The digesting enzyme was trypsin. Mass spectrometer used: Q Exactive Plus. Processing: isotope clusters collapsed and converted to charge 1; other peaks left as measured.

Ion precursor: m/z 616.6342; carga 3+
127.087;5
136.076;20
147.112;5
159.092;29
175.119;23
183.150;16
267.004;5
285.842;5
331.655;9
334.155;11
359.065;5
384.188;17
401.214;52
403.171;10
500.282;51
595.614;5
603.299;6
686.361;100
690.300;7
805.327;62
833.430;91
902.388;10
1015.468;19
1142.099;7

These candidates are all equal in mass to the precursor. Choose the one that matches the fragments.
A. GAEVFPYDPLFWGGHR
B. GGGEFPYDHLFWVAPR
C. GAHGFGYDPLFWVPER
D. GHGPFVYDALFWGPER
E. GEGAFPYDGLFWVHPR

The answer is C. Matching b and y ions: 1 for A, 1 for B, 10 for C, 2 for D and 1 for E.

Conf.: 0.99
Peak assignments: immonium Y at 136.076 | immonium W at 159.092 | y1+ at 175.119 | int. FW at 334.155 | y3-NH3+ at 384.188 | y3+ at 401.214 | b8++ at 403.171 | y4+ at 500.282 | y5+ at 686.361 | b7+ at 690.300 | b8+ at 805.327 | y6+ at 833.430 | b9+ at 902.388 | b10+ at 1015.468